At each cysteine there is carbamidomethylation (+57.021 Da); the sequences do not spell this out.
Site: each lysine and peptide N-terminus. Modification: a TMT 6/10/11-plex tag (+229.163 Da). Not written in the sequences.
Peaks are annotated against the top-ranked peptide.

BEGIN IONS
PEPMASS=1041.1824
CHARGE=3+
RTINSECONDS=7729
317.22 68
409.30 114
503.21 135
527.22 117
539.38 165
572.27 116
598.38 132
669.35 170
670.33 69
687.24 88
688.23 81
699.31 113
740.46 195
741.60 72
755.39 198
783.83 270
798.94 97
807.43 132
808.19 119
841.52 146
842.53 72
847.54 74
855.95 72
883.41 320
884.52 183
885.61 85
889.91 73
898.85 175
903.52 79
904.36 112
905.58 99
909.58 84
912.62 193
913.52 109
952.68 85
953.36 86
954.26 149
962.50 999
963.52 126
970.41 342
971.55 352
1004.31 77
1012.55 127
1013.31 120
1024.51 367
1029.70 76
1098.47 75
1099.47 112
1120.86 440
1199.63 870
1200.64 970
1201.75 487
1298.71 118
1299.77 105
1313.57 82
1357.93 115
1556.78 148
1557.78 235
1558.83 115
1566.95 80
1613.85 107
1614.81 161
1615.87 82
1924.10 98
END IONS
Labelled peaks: 409.30 (y3 +SFR), 572.27 (y4 +Y), 687.24 (y5 +D), 883.41 (y7 +PV), 970.41 (y8 +S), 1098.47 (y9 +Q), 1199.63 (y10 +T), 1298.71 (y11 +V), 783.83 (y14²⁺ +GPL), 317.22 (b1 +S), 527.22 (b3 +PL), 598.38 (b4 +A), 740.46 (b6 +AA), 841.52 (b7 +T), 1313.57 (b12), 1556.78 (b14 +DQ), 1613.85 (b15 +G), 807.43 (b15²⁺), 855.95 (b16²⁺ +P), 912.62 (b17²⁺ +L), 903.52 (b17-H2O²⁺), 669.35 (b5 or y5-H2O), 1012.55 (b9 or b19²⁺), 741.60 (b6 iso1), 842.53 (b7 iso1), 884.52 (y7 iso1), 1299.77 (y11 iso1)
ID: SPLAAATGNGDEDQGPLVTQSPVDYSFR [very strong, 99%]
PTMs: only the fixed ones
Precursor mass error: +1.6 ppm
Intensity explained: 39%
Backbone bonds with an ion: 17 of 27
Source protein: EGF-like domain-containing protein (PAPYR_5007, A0ABQ8UNW8)
Residues the ladder does not order: P2-L3, G8-E12, D13-Q14, P22-V23, S26-R28

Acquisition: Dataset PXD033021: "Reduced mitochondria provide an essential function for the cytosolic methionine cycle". Sample origin: Paratrimastix pyriformis. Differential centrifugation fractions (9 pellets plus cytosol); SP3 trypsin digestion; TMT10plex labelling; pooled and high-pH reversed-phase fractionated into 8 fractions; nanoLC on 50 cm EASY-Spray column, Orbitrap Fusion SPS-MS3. The protease used was trypsin. Acquisition: CID on Orbitrap Fusion. Fragment tolerance: 0.5 m/z.